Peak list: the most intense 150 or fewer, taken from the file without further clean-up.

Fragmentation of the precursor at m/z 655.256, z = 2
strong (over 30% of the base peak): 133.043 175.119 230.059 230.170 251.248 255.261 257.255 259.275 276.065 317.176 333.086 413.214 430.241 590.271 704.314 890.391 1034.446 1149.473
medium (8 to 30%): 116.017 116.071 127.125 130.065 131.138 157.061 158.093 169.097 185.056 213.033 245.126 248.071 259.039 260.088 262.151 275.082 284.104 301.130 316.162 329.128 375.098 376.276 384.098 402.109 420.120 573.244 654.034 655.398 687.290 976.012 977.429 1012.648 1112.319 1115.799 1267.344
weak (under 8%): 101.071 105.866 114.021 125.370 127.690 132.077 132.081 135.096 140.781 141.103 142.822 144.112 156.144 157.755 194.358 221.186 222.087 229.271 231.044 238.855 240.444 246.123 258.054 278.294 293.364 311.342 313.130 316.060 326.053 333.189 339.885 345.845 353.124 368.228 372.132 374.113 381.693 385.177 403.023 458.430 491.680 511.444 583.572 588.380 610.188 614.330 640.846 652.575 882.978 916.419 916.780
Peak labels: 127.125 [tag reporter], 131.138 [tag reporter], 133.043 [a1], 141.103 [int. PA-CO], 158.093 [y1-NH3], 169.097 [int. PA], 175.119 [y1], 245.126 [y2-NH3], 248.071 [a2], 258.054 [b2-H2O], 260.088 [int. DGS], 262.151 [y2], 275.082 [int. NC[Carbamidomethyl]], 276.065 [b2], 301.130 [int. WN], 316.162 [y3-NH3], 329.128 [int. C[Carbamidomethyl]PA], 333.086 [b3], 333.189 [y3], 372.132 [int. NC[Carbamidomethyl]P], 402.109 [b4-H2O], 413.214 [y4-NH3], 420.120 [b4], 430.241 [y4], 573.244 [y5-NH3], 590.271 [y5], 687.290 [y6-NH3], 704.314 [y6], 890.391 [y7], 977.429 [y8], 1034.446 [y9], 1149.473 [y10]
Interpretation: C[Carbamidomethyl]DGSWNC[Carbamidomethyl]PASR
ID confidence: 0.99
Modified residues: carbamidomethylation on C1 and carbamidomethylation on C7
Theoretical neutral mass: 1308.4976 Da
Matched intensity: 53%
Cleavages seen: 10 of 10
Source protein: Uncharacterized protein (MGAL_10B054671, A0A8B6E647)
Neutral mass: 1308.497 Da

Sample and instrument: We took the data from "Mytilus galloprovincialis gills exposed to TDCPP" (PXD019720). The biological material was derived from Mytilus galloprovincialis. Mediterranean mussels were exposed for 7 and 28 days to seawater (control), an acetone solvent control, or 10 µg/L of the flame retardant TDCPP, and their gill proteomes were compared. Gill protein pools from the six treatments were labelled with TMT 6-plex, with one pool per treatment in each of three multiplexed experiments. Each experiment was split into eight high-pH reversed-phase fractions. Experimental condition: run type: fraction series; material: gills; mixed conditions: control, solvent control (acetone) and TDCPP 10 µg/L at 7 and 28 days; extract: high pH reversed-phase peptide fraction; fraction: fraction 1. enzyme=trypsin. Data were collected on LTQ Orbitrap Elite.